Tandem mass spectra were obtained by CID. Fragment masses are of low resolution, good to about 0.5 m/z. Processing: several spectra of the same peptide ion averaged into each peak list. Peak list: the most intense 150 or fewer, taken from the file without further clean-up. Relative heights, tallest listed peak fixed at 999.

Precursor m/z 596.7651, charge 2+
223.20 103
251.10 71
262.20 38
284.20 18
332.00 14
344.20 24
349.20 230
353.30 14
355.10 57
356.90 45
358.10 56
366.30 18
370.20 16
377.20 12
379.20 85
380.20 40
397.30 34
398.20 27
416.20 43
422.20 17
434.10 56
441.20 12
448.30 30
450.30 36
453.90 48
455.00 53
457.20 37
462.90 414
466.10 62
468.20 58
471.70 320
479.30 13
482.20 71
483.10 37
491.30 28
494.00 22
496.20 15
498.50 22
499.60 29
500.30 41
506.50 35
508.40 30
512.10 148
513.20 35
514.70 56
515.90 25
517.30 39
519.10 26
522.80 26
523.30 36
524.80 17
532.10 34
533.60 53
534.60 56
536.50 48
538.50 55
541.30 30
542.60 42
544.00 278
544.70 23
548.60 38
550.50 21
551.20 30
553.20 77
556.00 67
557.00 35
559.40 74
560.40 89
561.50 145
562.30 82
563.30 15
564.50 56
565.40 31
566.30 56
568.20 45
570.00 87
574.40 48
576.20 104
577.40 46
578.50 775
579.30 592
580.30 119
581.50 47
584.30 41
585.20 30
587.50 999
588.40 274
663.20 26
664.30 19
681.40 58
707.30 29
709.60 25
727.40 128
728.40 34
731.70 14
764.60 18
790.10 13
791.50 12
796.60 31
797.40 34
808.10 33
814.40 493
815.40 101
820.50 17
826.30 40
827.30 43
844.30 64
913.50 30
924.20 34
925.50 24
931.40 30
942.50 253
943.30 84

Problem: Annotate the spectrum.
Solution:
y2 262.20
y3 349.20
y6 727.40
y7 814.40
y8 942.50
y8^2 471.70
b2 251.10
b3 379.20
b6 681.40
b7 844.30
b8 931.40
y7-NH3 797.40
y8-H2O^2 462.90
b4-H2O 448.30
b5-H2O 576.20
a2 223.20
parent-H2O^2 587.50
y6 13C 728.40
y7 13C 815.40

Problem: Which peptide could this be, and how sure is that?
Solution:
1) SYQSQSYSSR [firm, 99%]

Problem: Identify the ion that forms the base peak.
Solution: The annotation at m/z 587.50 is parent-H2O^2, which stands for the whole peptide after loss of water.